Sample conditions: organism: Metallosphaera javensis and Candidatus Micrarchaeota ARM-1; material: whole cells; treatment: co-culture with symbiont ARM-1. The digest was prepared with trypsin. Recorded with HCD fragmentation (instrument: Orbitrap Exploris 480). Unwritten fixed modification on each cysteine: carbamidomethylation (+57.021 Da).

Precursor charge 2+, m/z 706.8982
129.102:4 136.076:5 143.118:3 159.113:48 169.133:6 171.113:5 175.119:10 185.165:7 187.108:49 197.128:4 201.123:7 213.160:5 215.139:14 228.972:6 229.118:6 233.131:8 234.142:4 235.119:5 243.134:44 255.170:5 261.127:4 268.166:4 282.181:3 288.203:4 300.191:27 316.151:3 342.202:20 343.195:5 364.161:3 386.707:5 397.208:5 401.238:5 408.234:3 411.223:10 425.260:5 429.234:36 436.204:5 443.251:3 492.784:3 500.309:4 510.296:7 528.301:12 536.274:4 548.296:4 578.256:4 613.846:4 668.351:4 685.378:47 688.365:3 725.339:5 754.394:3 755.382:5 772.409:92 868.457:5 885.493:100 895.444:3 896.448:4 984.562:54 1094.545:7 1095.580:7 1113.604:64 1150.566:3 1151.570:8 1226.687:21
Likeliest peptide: SVIEVISPYHLR
Confidence: 0.99
Elemental formula: C65H105N17O18 | Error: -0.4 ppm | Bonds covered: 9 of 11 | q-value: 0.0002
Fragment assignments: y1 175.119, y2 288.203, y3 425.260, y5 685.378, y6 772.409, y6++ 386.707, y7 885.493, y7++ 443.251, y8 984.562, y8++ 492.784, y9 1113.604, y10 1226.687, y10++ 613.846, b2 187.108, b3 300.191, b4 429.234, b5 528.301, y3-NH3 408.234, y5-NH3 668.351, y6-H2O 754.394, y6-NH3 755.382, y9-H2O++ 548.296, b3-H2O 282.181, b4-H2O 411.223, b5-H2O 510.296, a2 159.113, a4 401.238, a5 500.309, internal VI-CO 185.165, internal IS 201.123, internal VI 213.160, internal IE-CO 215.139, internal EV 229.118, internal IE 243.134, internal VIE 342.202, imm. Y 136.076